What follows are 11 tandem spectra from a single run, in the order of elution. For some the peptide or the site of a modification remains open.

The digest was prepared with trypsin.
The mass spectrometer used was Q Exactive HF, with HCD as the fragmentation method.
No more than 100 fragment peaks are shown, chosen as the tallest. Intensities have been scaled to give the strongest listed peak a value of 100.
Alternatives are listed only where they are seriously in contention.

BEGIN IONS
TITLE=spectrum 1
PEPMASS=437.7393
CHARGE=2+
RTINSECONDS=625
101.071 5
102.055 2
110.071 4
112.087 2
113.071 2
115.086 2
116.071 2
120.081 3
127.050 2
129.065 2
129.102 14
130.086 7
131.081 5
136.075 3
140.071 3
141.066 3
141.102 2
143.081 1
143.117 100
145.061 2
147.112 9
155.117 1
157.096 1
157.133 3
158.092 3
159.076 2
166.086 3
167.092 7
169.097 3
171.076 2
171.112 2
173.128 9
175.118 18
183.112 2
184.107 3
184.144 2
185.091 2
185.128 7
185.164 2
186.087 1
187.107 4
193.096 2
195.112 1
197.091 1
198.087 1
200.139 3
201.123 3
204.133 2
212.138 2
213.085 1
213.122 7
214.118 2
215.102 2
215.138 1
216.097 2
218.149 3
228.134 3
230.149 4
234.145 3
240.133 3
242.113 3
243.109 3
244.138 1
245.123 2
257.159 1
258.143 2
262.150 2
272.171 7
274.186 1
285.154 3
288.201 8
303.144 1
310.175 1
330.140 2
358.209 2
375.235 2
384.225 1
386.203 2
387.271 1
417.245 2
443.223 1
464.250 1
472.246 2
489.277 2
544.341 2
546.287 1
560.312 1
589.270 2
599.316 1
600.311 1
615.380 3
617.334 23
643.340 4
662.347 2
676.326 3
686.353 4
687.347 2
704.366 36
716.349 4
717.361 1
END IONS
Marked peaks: y1 +R = 175.118 | y2 +S = 262.150 | y3 +L = 375.235 | y4 +N = 489.277 | y5 +A = 560.312 | y6 +G = 617.334 | y7 +S = 704.366 | b1 +(cam)-I = 171.112 | b2 +S = 258.143 | b4 +GA = 386.203 | y1-NH3 = 158.092 | y2-H2O = 244.138 | y2-NH3 = 245.123 | y3-NH3 = 358.209 | y4-NH3 = 472.246 | y6-NH3 = 600.311 | y7-H2O = 686.353 | b2-H2O = 240.133 | a1 = 143.117 | a2 = 230.149 | GA-CO internal = 101.071 | SG-H2O internal = 127.050 | GA internal = 129.065 | SG internal = 145.061 | LS-CO internal = 173.128 | LS-H2O internal = 183.112 | AN internal = 186.087 | SGA-H2O internal = 198.087 | NL-CO internal = 200.139 | LS internal = 201.123 | SGA internal = 216.097 | NL internal = 228.134 | GAN internal = 243.109 | SGAN internal = 330.140 | imm. R-NH3 = 112.087
Top hit: (cam)-ISGANLSR
Estimated confidence: 85%
Alternative assignments: nothing close
Theoretical neutral mass: 873.4668 Da; Precursor error: -3.2 ppm; Cleavages seen: 7 of 7; Order taken from the database: none

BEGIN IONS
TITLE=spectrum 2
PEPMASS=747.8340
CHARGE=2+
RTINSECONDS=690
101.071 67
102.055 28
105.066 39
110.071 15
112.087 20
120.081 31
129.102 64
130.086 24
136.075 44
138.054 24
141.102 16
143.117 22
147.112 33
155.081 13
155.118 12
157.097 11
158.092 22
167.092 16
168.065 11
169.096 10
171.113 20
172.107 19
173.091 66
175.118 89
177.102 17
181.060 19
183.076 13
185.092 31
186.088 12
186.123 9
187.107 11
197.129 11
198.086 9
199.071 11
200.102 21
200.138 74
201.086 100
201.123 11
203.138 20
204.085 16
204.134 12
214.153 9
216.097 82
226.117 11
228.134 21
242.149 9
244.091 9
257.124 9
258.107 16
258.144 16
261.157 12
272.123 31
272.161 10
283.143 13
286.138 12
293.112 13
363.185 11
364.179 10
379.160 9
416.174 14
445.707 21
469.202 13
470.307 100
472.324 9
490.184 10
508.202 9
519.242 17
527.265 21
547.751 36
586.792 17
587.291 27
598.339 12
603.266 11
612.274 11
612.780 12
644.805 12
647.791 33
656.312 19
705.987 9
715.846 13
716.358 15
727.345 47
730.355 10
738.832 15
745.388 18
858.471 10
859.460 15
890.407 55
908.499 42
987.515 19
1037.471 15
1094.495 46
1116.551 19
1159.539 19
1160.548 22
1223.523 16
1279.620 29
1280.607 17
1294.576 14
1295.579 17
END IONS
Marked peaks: y1 +R = 175.118 | y4 +H(cam)SA = 527.265 | y5 +E = 656.312 | y6 +A = 727.345 | y6^2 = 364.179 | y7 +Y = 890.407 | y7^2 = 445.707 | y8 +F = 1037.471 | y8^2 = 519.242 | y9 +G = 1094.495 | y9^2 = 547.751 | y10^2 +E = 612.274 | y11 +A = 1294.576 | y11^2 = 647.791 | b2 +AE = 201.086 | b3 +A = 272.123 | y1-NH3 = 158.092 | y10-H2O^2 = 603.266 | b2-H2O = 183.076 | a2 = 173.091 | precursor-H2O^2 = 738.832 | AEG internal = 258.107 | imm. E = 102.055 | imm. H = 110.071 | imm. R-NH3 = 112.087 | imm. F = 120.081 | imm. Y = 136.075 | y10^2 M+1 = 612.780 | y11 M+1 = 1295.579
Top hit: AEAEGFYAEH(cam)SAR
Estimated confidence: 70%
Alternative assignments: nothing close

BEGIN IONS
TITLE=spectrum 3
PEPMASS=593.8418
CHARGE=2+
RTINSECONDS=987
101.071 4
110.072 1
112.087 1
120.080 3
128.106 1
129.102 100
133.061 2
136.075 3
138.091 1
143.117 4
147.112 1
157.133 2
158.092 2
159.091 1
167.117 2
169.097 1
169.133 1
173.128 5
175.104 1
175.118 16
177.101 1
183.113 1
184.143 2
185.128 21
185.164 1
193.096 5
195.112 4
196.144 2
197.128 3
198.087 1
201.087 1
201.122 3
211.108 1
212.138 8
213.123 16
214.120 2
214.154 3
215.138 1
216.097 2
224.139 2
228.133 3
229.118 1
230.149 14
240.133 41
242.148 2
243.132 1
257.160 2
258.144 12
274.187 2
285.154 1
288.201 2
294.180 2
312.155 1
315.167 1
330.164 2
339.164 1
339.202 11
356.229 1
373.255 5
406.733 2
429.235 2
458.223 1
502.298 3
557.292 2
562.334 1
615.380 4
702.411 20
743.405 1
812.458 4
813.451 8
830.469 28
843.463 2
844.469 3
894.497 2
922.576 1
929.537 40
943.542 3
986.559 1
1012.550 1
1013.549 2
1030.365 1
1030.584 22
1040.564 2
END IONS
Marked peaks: y1 +R = 175.118 | y2 +V = 274.187 | y3 +V = 373.255 | y4 +E = 502.298 | y5 +L = 615.380 | y6 +S = 702.411 | y7 +Q = 830.469 | y8 +V = 929.537 | y9 +T = 1030.584 | b2 +(cam)-VT = 258.144 | y1-NH3 = 158.092 | y2-NH3 = 257.160 | y3-NH3 = 356.229 | y7-H2O = 812.458 | y7-NH3 = 813.451 | y7-H2O^2 = 406.733 | y9-NH3 = 1013.549 | b2-H2O = 240.133 | b3-H2O = 339.202 | a1 = 129.102 | a2 = 230.149 | TV-CO internal = 173.128 | TV-H2O internal = 183.113 | QS-H2O internal = 198.087 | TV internal = 201.122 | EV-H2O internal = 211.108 | LE-CO internal = 215.138 | QS internal = 216.097 | VQ internal = 228.133 | EV internal = 229.118 | LE internal = 243.132 | SLE-H2O internal = 312.155 | VQS internal = 315.167 | SLE internal = 330.164 | SLEV internal = 429.235 | QSLE internal = 458.223 | imm. Q = 101.071 | imm. R-NH3 = 112.087
Top hit: (cam)-VTVQSLEVVR
Estimated confidence: 85%
Alternative assignments: nothing close
Theoretical neutral mass: 1185.6717 Da; Precursor error: -2.3 ppm; Cleavages seen: 9 of 9; Order taken from the database: none

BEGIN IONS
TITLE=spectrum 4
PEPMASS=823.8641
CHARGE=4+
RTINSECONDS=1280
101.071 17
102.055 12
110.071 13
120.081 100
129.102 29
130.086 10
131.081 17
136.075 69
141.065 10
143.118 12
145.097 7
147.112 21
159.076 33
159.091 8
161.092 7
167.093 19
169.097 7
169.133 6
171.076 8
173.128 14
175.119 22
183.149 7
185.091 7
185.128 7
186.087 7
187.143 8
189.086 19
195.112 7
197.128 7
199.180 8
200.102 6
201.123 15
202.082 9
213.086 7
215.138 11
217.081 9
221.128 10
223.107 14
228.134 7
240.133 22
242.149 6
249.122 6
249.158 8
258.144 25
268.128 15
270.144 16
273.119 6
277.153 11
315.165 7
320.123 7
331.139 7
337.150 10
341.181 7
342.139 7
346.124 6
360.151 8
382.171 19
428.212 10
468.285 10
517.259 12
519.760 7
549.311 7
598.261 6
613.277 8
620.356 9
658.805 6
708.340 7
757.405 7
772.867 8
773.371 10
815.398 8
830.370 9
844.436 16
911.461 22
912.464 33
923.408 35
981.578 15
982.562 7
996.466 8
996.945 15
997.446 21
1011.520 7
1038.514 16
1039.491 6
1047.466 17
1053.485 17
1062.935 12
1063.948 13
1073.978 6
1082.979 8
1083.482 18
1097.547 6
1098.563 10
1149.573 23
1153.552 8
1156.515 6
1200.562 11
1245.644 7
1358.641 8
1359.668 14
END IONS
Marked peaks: y1 +R = 175.119 | y5 = 549.311 | y6 +A = 620.356 | y7 +H = 757.405 | y8 +S = 844.436 | y9 +H(cam) = 1038.514 | y9^2 = 519.760 | y10 +D = 1153.552 | y11^2 +Y = 658.805 | y12^2 +V = 708.340 | y13^2 +E = 772.867 | y14^2 +D = 830.370 | y16^2 +GE = 923.408 | y17^2 +F = 996.945 | y18^2 +T = 1047.466 | y19^2 +A = 1082.979 | y20^2 +F = 1156.515 | b2 +SA = 159.076 | b3 +N = 273.119 | b4 +S = 360.151 | y19-H2O^2 = 1073.978 | b2-H2O = 141.065 | b4-H2O = 342.139 | a2 = 131.081 | AGG internal = 186.087 | NSL internal = 315.165 | SEE internal = 346.124 | imm. E = 102.055 | imm. H = 110.071 | imm. F = 120.081 | imm. Y = 136.075 | y13^2 M+1 = 773.371 | y17^2 M+1 = 997.446 | y19^2 M+1 = 1083.482
Top hit: SANSLYSEEFATFGEDEVYDH(cam)SHAGGFIR
Estimated confidence: 90%
Alternative assignments: nothing close
Theoretical neutral mass: 3291.4381 Da; Precursor error: -3.3 ppm; Cleavages seen: 19 of 28; Order taken from the database: S1-A2, L5-E9, G14-E15, G25-I28

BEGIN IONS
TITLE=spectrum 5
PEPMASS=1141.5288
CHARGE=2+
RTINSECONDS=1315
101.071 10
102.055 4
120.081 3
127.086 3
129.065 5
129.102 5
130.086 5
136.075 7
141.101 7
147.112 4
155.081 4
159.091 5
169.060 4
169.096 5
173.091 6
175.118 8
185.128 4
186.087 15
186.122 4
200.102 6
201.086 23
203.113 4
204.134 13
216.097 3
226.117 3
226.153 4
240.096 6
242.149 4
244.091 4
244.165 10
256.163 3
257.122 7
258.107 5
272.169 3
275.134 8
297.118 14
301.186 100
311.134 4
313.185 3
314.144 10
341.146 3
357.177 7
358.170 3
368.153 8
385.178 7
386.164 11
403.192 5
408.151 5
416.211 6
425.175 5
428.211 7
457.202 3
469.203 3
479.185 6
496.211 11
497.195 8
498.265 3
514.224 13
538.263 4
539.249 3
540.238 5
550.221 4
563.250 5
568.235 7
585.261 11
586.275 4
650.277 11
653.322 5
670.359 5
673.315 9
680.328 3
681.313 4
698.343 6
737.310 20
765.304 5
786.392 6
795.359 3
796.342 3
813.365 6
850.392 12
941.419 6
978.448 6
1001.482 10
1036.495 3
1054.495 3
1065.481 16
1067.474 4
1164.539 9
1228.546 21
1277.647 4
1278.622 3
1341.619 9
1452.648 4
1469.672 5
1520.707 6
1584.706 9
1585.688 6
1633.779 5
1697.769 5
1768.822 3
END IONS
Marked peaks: y1 +K = 147.112 | y2 +P = 244.165 | y3 +D(cam) = 416.211 | y4 +M(ox) = 563.250 | y5 +S = 650.277 | y6 +S = 737.310 | y7 +L = 850.392 | y8 +Q = 978.448 | y9 +S = 1065.481 | y10 +Y = 1228.546 | y11 +L = 1341.619 | y12 +Q = 1469.672 | y13 +D = 1584.706 | y14 +L = 1697.769 | y15 +A = 1768.822 | b2 +AE = 201.086 | b3 +G = 258.107 | b4 +Q = 386.164 | b5 +Q = 514.224 | b6 +A = 585.261 | b7 +L = 698.343 | b8 +D = 813.365 | b9 +Q = 941.419 | b10 +L = 1054.495 | y1-H2O = 129.102 | y1-NH3 = 130.086 | y2-H2O = 226.153 | y5-CH4SO = 586.275 | y6-CH4SO = 673.315 | y7-CH4SO = 786.392 | y9-CH4SO = 1001.482 | y10-CH4SO = 1164.539 | y12-NH3 = 1452.648 | y13-CH4SO = 1520.707 | b3-H2O = 240.096 | b4-H2O = 368.153 | b5-H2O = 496.211 | b5-NH3 = 497.195 | b6-NH3 = 568.235 | b7-H2O = 680.328 | b7-NH3 = 681.313 | b8-H2O = 795.359 | b8-NH3 = 796.342 | b10-H2O = 1036.495 | a2 = 173.091 | a4 = 358.170 | AL internal = 185.128 | GQ internal = 186.087 | QA internal = 200.102 | SQ internal = 216.097 | QL internal = 242.149 | DQ internal = 244.091 | QQ internal = 257.122 | QAL internal = 313.185 | GQQ internal = 314.144 | LDQ internal = 357.177 | GQQA internal = 385.178 | QALD internal = 428.211 | imm. Q = 101.071 | imm. E = 102.055 | imm. Y = 136.075
Top hit: AEGQQALDQLYSQLSSM(ox)D(cam)PK
Estimated confidence: 60%
Alternative assignments: AEGQQALDQLYSQLSSM(ox)DPK(cam), 10%
The site of the modification is ambiguous.

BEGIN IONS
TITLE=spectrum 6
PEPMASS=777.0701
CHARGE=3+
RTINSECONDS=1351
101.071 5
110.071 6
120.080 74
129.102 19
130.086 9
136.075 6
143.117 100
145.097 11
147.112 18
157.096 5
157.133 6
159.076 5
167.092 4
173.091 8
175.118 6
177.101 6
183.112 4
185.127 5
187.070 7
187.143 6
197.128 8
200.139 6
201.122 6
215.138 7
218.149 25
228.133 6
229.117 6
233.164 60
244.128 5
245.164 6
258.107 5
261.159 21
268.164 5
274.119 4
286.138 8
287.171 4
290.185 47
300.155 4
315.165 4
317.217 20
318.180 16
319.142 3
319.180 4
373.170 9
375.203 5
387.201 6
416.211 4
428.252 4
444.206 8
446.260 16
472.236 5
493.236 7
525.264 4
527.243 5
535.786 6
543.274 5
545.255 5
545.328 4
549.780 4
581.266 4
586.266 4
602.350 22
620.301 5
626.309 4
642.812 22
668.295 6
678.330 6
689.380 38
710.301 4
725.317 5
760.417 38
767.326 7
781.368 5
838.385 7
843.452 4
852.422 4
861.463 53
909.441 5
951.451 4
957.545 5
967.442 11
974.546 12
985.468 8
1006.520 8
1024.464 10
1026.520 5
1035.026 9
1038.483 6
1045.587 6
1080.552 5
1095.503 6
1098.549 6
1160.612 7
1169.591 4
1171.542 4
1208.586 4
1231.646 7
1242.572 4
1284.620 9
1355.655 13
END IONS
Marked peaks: y1 +K = 147.112 | y2 +A = 218.149 | y3 +V = 317.217 | y4 +E = 446.260 | y5 +V = 545.328 | y6 +G = 602.350 | y7 +S = 689.380 | y8 +A = 760.417 | y9 +T = 861.463 | y10 +L = 974.546 | y11 +A = 1045.587 | y12 +D = 1160.612 | y13 +A = 1231.646 | y20^2 = 1006.520 | y21^2 +G = 1035.026 | b2 +LF = 261.159 | b3 +G = 318.180 | b9 = 985.468 | b9^2 = 493.236 | b10 +I = 1098.549 | b10^2 = 549.780 | b11 +A = 1169.591 | b12 +D = 1284.620 | b12^2 = 642.812 | b13 +A = 1355.655 | b13^2 = 678.330 | y1-H2O = 129.102 | y1-NH3 = 130.086 | y2-H2O = 200.139 | y2-NH3 = 201.122 | y4-H2O = 428.252 | y9-H2O = 843.452 | y21-NH3^2 = 1026.520 | b4-H2O = 387.201 | b10-H2O = 1080.552 | a2 = 233.164 | a3 = 290.185 | TA-CO internal = 145.097 | GV internal = 157.096 | IA-CO internal = 157.133 | GT internal = 159.076 | TA internal = 173.091 | IA internal = 185.127 | AD internal = 187.070 | LT-CO internal = 187.143 | LT-H2O internal = 197.128 | LT internal = 215.138 | DI internal = 229.117 | SGV internal = 244.128 | ADA internal = 258.107 | GVE internal = 286.138 | DIA internal = 300.155 | GSIG internal = 315.165 | SGVE internal = 373.170 | imm. H = 110.071 | imm. F = 120.080
Top hit: LFGSIGTH(cam)DIADALTASGVEVAK
Estimated confidence: 65%
Alternative assignments: nothing close

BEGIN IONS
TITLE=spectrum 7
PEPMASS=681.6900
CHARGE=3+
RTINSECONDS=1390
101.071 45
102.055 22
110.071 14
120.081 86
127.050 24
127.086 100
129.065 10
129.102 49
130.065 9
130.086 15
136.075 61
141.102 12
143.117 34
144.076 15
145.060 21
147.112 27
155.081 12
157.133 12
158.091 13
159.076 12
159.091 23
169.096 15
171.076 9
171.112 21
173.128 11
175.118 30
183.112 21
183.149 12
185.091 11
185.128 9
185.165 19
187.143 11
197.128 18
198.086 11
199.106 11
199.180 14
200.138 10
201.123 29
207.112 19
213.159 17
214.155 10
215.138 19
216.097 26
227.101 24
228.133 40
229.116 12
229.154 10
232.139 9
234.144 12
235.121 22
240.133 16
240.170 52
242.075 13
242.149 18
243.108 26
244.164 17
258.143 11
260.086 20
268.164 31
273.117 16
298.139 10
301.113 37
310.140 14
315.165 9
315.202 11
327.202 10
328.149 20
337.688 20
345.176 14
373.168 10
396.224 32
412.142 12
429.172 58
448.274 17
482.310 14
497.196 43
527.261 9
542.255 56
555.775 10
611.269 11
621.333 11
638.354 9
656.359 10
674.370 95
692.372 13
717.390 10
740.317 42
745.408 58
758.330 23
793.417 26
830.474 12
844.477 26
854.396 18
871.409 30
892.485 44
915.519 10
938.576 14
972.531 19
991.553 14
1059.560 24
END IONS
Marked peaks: y1 +K = 147.112 | y2 +S = 234.144 | y4 +TL = 448.274 | y6 +PE = 674.370 | y6^2 = 337.688 | y7 +A = 745.408 | y8 +V = 844.477 | y9 +A = 915.519 | y10 +G = 972.531 | y11 +S = 1059.560 | b2 +(cam)-NE = 301.113 | b3 +Q = 429.172 | b4 +I = 542.255 | b6 +SE = 758.330 | b7 +L = 871.409 | y1-H2O = 129.102 | y1-NH3 = 130.086 | y6-H2O = 656.359 | b3-NH3 = 412.142 | b6-H2O = 740.317 | a1 = 144.076 | a2 = 273.117 | SGA-H2O internal = 198.086 | SGA internal = 216.097 | GAV internal = 228.133 | LSG-H2O internal = 240.133 | AVA internal = 242.149 | LSG internal = 258.143 | VAP internal = 268.164 | APE internal = 298.139 | PET-H2O internal = 310.140 | SGAV internal = 315.165 | PET internal = 328.149 | imm. Q = 101.071 | imm. E = 102.055
Top hit: (cam)-NEQISELLSGAVAPETLSK
Estimated confidence: 70%
Alternative assignments: nothing close

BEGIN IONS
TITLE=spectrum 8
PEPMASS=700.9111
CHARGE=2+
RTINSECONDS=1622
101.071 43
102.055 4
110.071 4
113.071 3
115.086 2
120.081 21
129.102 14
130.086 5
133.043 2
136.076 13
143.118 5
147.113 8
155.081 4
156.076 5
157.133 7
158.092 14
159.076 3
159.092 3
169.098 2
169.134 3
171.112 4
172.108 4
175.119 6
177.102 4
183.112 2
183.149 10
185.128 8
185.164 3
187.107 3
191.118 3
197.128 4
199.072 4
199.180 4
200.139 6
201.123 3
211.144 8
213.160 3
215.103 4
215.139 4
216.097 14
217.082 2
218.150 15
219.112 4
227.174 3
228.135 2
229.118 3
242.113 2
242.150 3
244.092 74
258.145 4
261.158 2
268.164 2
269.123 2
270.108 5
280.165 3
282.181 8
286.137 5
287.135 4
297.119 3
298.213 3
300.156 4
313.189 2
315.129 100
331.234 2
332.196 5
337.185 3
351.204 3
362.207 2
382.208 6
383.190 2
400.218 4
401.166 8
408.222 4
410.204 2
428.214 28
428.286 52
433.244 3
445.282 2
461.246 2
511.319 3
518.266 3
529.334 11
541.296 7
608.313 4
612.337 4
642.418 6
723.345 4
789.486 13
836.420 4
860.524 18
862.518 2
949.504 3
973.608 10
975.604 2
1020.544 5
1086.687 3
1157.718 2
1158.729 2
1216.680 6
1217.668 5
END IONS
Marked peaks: y1 +K = 147.113 | y2 +A = 218.150 | y3 +I = 331.234 | y4 +P = 428.286 | y5 +T = 529.334 | y6 +L = 642.418 | y7 +F = 789.486 | y8 +A = 860.524 | y9 +L = 973.608 | y10 +L = 1086.687 | y11 +A = 1157.718 | b2 +(cam)-AD = 244.092 | b3 +A = 315.129 | b4 +L = 428.214 | b5 +L = 541.296 | b6 +A = 612.337 | y1-H2O = 129.102 | y1-NH3 = 130.086 | y2-H2O = 200.139 | y2-NH3 = 201.123 | y5-H2O = 511.319 | b3-H2O = 297.119 | b4-H2O = 410.204 | a1 = 101.071 | a2 = 216.097 | a3 = 287.135 | a4 = 400.218 | AL-CO internal = 157.133 | PI-CO internal = 183.149 | AL internal = 185.128 | AF-CO internal = 191.118 | LT-H2O internal = 197.128 | LL-CO internal = 199.180 | PI internal = 211.144 | LT internal = 215.139 | AF internal = 219.112 | LL internal = 227.174 | FL internal = 261.158 | PIA internal = 282.181 | ALL internal = 298.213 | DAL internal = 300.156 | LAF internal = 332.196 | FLT internal = 362.207 | AFLT internal = 433.244 | LLAF internal = 445.282 | imm. F = 120.081 | y11 M+1 = 1158.729
Top hit: (cam)-ADALLAFLTPIAK
Estimated confidence: 70%
Alternative assignments: nothing close

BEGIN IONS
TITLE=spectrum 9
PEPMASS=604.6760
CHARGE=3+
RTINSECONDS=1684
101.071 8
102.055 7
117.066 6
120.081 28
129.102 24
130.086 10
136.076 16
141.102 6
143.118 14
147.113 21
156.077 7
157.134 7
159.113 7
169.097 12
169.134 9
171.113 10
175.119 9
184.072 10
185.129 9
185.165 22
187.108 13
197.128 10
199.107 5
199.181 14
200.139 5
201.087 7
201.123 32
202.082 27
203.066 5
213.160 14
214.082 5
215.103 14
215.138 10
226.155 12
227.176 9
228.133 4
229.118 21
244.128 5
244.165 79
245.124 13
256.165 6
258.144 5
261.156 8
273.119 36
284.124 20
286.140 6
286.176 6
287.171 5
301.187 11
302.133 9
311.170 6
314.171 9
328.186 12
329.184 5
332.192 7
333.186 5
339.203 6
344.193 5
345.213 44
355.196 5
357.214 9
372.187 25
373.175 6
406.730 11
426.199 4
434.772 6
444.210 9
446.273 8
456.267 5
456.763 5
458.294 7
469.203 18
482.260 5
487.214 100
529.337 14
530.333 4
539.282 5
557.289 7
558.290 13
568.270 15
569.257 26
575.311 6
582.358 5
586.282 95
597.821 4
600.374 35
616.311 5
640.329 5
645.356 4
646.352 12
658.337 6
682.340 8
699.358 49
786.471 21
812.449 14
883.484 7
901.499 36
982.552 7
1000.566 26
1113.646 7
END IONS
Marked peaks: y1 +K = 147.113 | y2 +P = 244.165 | y3 +T = 345.213 | y4 +L = 458.294 | y5 +A = 529.337 | y6 +A = 600.374 | y8 +SV = 786.471 | y9 +D = 901.499 | y10 +V = 1000.566 | y11 +I = 1113.646 | b2 +(cam)-SG = 202.082 | b3 +A = 273.119 | b4 +V = 372.187 | b5 +D = 487.214 | b6 +V = 586.282 | b8 +II = 812.449 | y1-H2O = 129.102 | y1-NH3 = 130.086 | y2-H2O = 226.155 | y3-NH3 = 328.186 | y5-H2O^2 = 256.165 | y6-H2O = 582.358 | y9-H2O = 883.484 | y10-H2O = 982.552 | b2-H2O = 184.072 | b5-H2O = 469.203 | b6-H2O = 568.270 | a1 = 117.066 | a3 = 245.124 | a4 = 344.193 | a6 = 558.290 | AV-CO internal = 143.118 | AL-CO internal = 157.134 | SV-CO internal = 159.113 | SV-H2O internal = 169.097 | AV internal = 171.113 | AL internal = 185.129 | VI-CO internal = 185.165 | SV internal = 187.108 | LT-H2O internal = 197.128 | TP internal = 199.107 | II-CO internal = 199.181 | DS internal = 203.066 | VI internal = 213.160 | VD internal = 215.103 | LT internal = 215.138 | II internal = 227.176 | GAV internal = 228.133 | SVA internal = 258.144 | VDS-H2O internal = 284.124 | AVD internal = 286.140 | ALT internal = 286.176 | VDS internal = 302.133 | VDV internal = 314.171 | SVAA internal = 329.184 | AALT internal = 357.214 | DSVA internal = 373.175
Top hit: (cam)-SGAVDVIIVDSVAALTPK
Estimated confidence: 70%
Alternative assignments: nothing close

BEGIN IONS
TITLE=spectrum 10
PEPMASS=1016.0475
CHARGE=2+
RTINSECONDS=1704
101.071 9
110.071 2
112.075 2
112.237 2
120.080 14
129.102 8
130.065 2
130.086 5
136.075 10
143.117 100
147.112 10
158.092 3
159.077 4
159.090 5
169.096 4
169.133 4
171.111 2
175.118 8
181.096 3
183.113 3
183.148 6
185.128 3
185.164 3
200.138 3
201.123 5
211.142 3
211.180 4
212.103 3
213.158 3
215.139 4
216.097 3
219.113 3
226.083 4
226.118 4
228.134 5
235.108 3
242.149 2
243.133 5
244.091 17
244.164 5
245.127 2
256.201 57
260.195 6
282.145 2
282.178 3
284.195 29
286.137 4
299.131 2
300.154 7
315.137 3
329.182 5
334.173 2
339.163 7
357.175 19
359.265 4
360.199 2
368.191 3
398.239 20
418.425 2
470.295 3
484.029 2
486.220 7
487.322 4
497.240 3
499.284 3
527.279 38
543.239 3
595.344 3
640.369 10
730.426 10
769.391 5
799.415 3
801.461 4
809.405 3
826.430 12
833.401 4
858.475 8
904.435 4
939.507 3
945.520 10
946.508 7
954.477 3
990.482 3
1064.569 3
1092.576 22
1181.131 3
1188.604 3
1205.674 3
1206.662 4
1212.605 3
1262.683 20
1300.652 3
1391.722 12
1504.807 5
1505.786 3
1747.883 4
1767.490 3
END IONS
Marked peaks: y1 +K = 147.112 | y2 +L = 260.195 | y3 +V = 359.265 | y4 +Q = 487.322 | y6 +GW = 730.426 | y7 +A = 801.461 | y8 +G = 858.475 | y9 +S = 945.520 | y10 +F = 1092.576 | y11 +I = 1205.674 | y12 +G = 1262.683 | y13 +E = 1391.722 | y14 +L = 1504.807 | y16 +NE = 1747.883 | b1 +(cam)-I = 171.111 | b2 +I = 284.195 | b3 +N = 398.239 | b4 +E = 527.279 | b5 +L = 640.369 | b7 +EG = 826.430 | b8 +I = 939.507 | y1-H2O = 129.102 | y1-NH3 = 130.086 | y4-NH3 = 470.295 | b7-NH3 = 809.405 | b11-H2O = 1212.605 | a1 = 143.117 | a2 = 256.201 | a4 = 499.284 | VL-CO internal = 185.164 | IN-CO internal = 200.138 | VL internal = 213.158 | EL-CO internal = 215.139 | SGA internal = 216.097 | NE-H2O internal = 226.083 | IN internal = 228.134 | FS internal = 235.108 | EL internal = 243.133 | NE internal = 244.091 | LEG-H2O internal = 282.145 | LEG internal = 300.154 | INE-H2O internal = 339.163 | INE internal = 357.175 | NELE internal = 486.220 | imm. Q = 101.071 | imm. F = 120.080 | imm. W = 159.090
Top hit: (cam)-IINELEGIFSGAGWQVLK
Estimated confidence: 90%
Alternative assignments: nothing close
Theoretical neutral mass: 2030.0837 Da; Precursor error: -1.6 ppm; Cleavages seen: 16 of 17; Order taken from the database: G13-W14

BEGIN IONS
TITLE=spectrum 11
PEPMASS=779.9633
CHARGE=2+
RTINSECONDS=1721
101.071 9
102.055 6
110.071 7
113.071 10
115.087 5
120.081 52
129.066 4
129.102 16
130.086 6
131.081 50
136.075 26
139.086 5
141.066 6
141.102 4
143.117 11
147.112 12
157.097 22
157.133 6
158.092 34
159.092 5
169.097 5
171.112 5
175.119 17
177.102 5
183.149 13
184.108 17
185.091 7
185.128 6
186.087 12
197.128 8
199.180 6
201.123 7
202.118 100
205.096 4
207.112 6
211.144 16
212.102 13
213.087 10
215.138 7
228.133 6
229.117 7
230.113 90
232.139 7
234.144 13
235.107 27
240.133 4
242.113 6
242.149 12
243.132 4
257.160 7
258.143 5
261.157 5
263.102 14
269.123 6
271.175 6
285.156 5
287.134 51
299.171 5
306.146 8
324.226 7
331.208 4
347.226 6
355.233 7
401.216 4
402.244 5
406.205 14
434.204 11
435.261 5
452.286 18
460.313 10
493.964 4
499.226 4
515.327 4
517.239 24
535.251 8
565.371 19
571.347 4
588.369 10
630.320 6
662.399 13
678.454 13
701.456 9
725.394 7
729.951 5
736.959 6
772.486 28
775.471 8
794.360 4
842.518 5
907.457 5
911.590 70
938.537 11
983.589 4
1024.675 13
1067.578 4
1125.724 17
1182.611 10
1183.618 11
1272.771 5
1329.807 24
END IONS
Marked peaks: y1 +K = 147.112 | y2 +S = 234.144 | y3 +L = 347.226 | y4 +L = 460.313 | y5 +Q = 588.369 | y6 +L = 701.456 | y8 +PL = 911.590 | y9 +L = 1024.675 | y10 +T = 1125.724 | y11 +F = 1272.771 | y12 +G = 1329.807 | b2 +(cam)-TA = 230.113 | b3 +G = 287.134 | b4 +F = 434.204 | b5 +T = 535.251 | y1-H2O = 129.102 | y1-NH3 = 130.086 | y5-NH3 = 571.347 | b2-H2O = 212.102 | b3-H2O = 269.123 | b5-H2O = 517.239 | b6-H2O = 630.320 | a1 = 131.081 | a2 = 202.118 | a4 = 406.205 | AG internal = 129.066 | GF-CO internal = 177.102 | LP-CO internal = 183.149 | TL-H2O internal = 197.128 | LS internal = 201.123 | GF internal = 205.096 | LP internal = 211.144 | TL internal = 215.138 | LQ internal = 242.149 | GFT internal = 306.146 | LPL internal = 324.226 | LLQ internal = 355.233 | PLLQ internal = 452.286 | PLLQL internal = 565.371 | PLLQLL internal = 678.454 | imm. Q = 101.071 | imm. F = 120.081
Top hit: (cam)-TAGFTLPLLQLLSK
Estimated confidence: 70%
Alternative assignments: nothing close